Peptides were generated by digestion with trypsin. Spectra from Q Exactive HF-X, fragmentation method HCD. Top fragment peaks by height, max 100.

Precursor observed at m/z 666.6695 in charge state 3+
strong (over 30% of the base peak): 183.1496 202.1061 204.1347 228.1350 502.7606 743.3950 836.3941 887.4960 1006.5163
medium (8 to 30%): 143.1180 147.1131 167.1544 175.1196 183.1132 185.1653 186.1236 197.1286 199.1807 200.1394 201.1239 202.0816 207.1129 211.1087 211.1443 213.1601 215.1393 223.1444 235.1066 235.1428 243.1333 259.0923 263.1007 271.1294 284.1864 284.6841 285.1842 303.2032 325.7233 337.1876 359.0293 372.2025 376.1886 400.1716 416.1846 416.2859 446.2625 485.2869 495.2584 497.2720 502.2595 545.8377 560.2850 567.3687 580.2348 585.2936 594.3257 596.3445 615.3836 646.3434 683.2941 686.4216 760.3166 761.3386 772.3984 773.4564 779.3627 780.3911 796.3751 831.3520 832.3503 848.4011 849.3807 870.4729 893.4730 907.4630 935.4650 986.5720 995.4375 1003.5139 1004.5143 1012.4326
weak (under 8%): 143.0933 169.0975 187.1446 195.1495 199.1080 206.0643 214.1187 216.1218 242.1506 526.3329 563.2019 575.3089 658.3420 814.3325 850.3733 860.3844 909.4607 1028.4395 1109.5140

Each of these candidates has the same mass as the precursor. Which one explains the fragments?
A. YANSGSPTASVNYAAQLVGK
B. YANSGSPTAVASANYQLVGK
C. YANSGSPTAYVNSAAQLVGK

Choice C (YANSGSPTAYVNSAAQLVGK).

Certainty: 0.99
Peaks accounted for: 887.4960 y9 | 204.1347 y2 | 235.1066 b2 | 849.3807 b9 | 615.3836 y6 | 147.1131 y1 | 207.1129 a2 | 773.4564 y8 | 686.4216 y7 | 832.3503 b9-NH3 | 303.2032 y3 | 831.3520 b9-H2O | 870.4729 y9-NH3 | 416.2859 y4 | 986.5720 y10 | 1012.4326 b10 | 580.2348 b6 | 760.3166 b8-H2O | 186.1236 y2-H2O | 909.4607 y19-NH3^2 | 563.2019 b6-NH3 | 575.3089 y11^2